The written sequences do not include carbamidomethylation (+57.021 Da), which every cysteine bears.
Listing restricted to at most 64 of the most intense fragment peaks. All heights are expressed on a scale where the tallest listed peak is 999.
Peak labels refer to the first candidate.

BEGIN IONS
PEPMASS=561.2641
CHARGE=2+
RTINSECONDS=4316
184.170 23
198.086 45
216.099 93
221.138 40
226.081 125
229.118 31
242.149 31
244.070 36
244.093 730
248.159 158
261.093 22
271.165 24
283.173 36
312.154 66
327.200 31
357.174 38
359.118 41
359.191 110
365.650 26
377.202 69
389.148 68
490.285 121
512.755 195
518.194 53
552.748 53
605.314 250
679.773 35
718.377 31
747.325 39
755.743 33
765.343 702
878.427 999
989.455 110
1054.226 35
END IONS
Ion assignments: a2 = 216.10, b2-H2O = 226.08, internal DL = 229.12, internal QL = 242.15, b2 = 244.09, y2 = 248.16, b3 = 357.17, y3-H2O = 359.19, y3 = 377.20, internal LCD = 389.15, y4 = 490.29, internal CDLE = 518.19, precursor-NH3²⁺ = 552.75, y5 = 605.31, y6-H2O = 747.33, y6 = 765.34, y7 = 878.43, y8-NH3 = 989.46
Rank 1: N[Deamidated]QLCDLETK
Chance of being right: 0.80
Other contenders: NQ[Deamidated]LCDLETK, 0.20
The site of the modification is ambiguous.
Protein: DNA (cytosine-5)-methyltransferase 1 (DNMT1, P26358); Observed mass: 1120.514 Da

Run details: The sample is from Homo sapiens. Experimental condition: run type: fraction series; material: cell lysate tryptic digest; method: 2D SCX-RP UHPLC-MS/MS, long gradients; fraction: SCX 5 mM salt step. Peptides were generated by digestion with trypsin. MS/MS fragmentation: HCD.